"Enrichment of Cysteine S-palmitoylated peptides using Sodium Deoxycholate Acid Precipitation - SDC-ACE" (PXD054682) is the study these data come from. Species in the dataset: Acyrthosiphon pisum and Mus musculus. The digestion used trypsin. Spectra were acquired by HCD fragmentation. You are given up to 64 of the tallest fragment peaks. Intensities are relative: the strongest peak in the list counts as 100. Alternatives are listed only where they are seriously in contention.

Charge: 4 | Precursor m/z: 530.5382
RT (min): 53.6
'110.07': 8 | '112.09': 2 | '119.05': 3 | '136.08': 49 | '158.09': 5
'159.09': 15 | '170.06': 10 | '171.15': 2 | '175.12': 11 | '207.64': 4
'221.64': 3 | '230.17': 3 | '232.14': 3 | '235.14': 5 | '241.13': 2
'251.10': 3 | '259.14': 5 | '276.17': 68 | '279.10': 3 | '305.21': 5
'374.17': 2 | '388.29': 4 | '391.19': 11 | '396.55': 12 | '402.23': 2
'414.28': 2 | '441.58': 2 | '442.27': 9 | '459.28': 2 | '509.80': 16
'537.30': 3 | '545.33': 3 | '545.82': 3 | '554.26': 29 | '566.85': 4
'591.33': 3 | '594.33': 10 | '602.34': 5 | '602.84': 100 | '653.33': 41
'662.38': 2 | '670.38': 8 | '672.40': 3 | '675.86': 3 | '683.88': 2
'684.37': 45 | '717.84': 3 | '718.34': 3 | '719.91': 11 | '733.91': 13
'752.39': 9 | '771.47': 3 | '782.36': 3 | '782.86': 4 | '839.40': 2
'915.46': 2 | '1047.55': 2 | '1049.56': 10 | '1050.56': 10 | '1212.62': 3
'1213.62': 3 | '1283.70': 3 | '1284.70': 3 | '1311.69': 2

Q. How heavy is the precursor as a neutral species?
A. Using (m/z − 1.00728) × 4, the mass is 2118.124 Da.

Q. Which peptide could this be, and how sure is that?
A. WTRVNK[TMTpro]DYVVYDTR
Confidence: 99%

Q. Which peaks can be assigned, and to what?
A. {"y1 +R": 175.12, "y2 +T": 276.17, "y3 +D": 391.19, "y4 +Y": 554.26, "y5 +V": 653.33, "y6 +V": 752.39, "y7 +Y": 915.46, "b6^2+": 545.33, "b7^2+ +D": 602.84, "b7^3+": 402.23, "b8^2+ +Y": 684.37, "b9^2+ +V": 733.91, "y1-NH3": 158.09, "y2-NH3": 259.14, "y3-NH3": 374.17, "b7-NH3^2+": 594.33, "b8-NH3^2+": 675.86, "int DY-CO": 251.10, "int DY": 279.10, "int NK[TMTpro]D": 662.38, "imm(R-NH3)": 112.09, "imm(Y)": 136.08, "imm(W)": 159.09, "whole tag": 305.21}

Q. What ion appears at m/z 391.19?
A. The ion y3 accounts for m/z 391.19: the last 3 residues (DTR), charge 1+.